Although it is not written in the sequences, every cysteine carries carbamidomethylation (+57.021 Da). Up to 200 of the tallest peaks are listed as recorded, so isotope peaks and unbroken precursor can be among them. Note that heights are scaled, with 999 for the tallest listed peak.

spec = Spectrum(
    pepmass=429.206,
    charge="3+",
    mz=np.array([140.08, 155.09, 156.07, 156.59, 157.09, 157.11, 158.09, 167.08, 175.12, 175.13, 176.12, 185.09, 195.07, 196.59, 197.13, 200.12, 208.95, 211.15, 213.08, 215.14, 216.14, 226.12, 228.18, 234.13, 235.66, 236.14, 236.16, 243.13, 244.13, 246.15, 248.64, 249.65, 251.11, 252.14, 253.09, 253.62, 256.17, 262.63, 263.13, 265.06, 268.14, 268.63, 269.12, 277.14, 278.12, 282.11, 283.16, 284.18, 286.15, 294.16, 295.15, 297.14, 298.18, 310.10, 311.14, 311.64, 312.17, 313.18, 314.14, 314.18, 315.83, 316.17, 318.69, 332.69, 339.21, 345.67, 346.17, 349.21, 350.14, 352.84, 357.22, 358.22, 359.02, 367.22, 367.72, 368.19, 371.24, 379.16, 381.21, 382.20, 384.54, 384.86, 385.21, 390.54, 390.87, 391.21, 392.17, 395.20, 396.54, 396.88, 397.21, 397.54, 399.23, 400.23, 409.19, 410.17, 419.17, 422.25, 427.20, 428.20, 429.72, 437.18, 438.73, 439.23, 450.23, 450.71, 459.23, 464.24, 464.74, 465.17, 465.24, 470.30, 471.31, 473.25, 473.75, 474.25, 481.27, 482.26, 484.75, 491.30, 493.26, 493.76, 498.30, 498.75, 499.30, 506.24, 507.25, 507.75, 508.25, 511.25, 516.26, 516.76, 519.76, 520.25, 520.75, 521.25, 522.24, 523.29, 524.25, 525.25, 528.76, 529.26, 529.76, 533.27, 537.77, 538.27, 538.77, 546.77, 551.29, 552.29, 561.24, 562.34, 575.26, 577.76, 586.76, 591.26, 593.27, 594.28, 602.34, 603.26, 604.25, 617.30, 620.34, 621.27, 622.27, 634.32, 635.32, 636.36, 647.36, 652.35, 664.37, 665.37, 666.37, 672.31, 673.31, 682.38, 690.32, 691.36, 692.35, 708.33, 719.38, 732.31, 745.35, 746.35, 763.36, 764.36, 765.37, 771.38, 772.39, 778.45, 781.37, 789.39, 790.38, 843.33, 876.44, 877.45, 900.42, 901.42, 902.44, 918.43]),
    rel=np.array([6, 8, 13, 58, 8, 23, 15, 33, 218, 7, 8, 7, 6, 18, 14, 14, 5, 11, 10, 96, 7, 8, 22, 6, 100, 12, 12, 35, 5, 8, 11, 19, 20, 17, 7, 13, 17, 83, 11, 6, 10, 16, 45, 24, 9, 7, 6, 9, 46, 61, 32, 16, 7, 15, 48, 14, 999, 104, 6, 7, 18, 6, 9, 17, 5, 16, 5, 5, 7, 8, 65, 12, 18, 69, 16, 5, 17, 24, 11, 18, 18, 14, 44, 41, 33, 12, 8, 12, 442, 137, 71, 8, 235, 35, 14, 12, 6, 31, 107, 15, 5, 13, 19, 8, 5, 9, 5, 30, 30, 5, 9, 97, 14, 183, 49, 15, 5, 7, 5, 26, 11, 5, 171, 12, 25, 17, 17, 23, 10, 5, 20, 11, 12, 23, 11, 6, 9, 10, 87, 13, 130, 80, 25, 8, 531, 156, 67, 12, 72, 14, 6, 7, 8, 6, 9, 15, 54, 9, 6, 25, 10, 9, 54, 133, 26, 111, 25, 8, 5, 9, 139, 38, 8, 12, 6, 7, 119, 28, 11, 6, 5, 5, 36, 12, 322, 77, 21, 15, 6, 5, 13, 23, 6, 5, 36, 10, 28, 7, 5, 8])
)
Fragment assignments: y1 +R at 175.12, y2 +H at 312.17, y2++ at 156.59, y3 +D at 427.20, y4 +P at 524.25, y4++ at 262.63, y8++ at 522.24, y9++ +E at 586.76, b2 +LE at 243.13, b3 +R at 399.23, b3++ at 200.12, b4 +V at 498.30, b4++ at 249.65, b5++ +P at 298.18, y1-H2O at 157.11, y1-NH3 at 158.09, y2-H2O at 294.16, y2-NH3 at 295.15, y3-H2O at 409.19, y3-NH3 at 410.17, y4-H2O at 506.24, y4-H2O++ at 253.62, y5-H3PO4 at 593.27, y5-H3PO4++ at 297.14, y6-H3PO4 at 690.32, y6-H3PO4++ at 345.67, y7-H3PO4 at 789.39, y7-H3PO4++ at 395.20, y8-H3PO4++ at 473.25, y9-H3PO4++ at 537.77, y9-H2O++ at 577.76, b3-NH3 at 382.20, b4-NH3 at 481.27, b6-H3PO4 at 664.37, b6-H3PO4++ at 332.69, b8-H3PO4 at 876.44, b8-H3PO4++ at 438.73, a2 at 215.14, a3 at 371.24, a4 at 470.30, parent-H3PO4+++ at 396.54, internal-PD-CO at 185.09, internal-VP at 197.13, internal-PD at 213.08, internal-RV-CO at 228.18, internal-DH at 253.09, internal-RV at 256.17, internal-PS(ph) at 265.06, internal-ER-H2O at 268.14, internal-ER at 286.15, internal-PDH at 350.14, internal-ERV at 385.21, internal-ERVP at 482.26, y2++ isotope at 157.09, y1 isotope at 176.12, a2 isotope at 216.14, b2 isotope at 244.13, y4++ isotope at 263.13, y2 isotope at 313.18, y2 2nd isotope at 314.18, y6-H3PO4++ isotope at 346.17, parent-H3PO4+++ isotope at 396.88, parent-H3PO4+++ 2nd isotope at 397.21, parent-H3PO4+++ 3rd isotope at 397.54, b3 isotope at 400.23, y3 isotope at 428.20, b8-H3PO4++ isotope at 439.23, a4 isotope at 471.31, y8-H3PO4++ isotope at 473.75, y8-H3PO4++ 2nd isotope at 474.25, b4 isotope at 499.30, y4 isotope at 525.25, y9-H3PO4++ isotope at 538.27, y9-H3PO4++ 2nd isotope at 538.77, y5-H3PO4 isotope at 594.28, b6-H3PO4 isotope at 665.37, b6-H3PO4 2nd isotope at 666.37, y7-H3PO4 isotope at 790.38, b8-H3PO4 isotope at 877.45
Assignment: LERVPS(ph)PDHR [near certain, 99%]
Modifications: phosphorylation on S6
Molecular formula: C51H85N18O19P
Monoisotopic mass: 1284.5976 Da
Bonds covered: 9 of 9
Source protein: Pre-mRNA-splicing factor 38A (PRPF38A, Q8NAV1)
Residues: 204-213
Organism: Homo sapiens

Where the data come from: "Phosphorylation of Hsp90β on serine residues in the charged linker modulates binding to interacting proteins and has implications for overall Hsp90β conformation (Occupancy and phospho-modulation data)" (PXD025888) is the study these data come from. The sample was obtained from Homo sapiens. Data were collected on Orbitrap Fusion.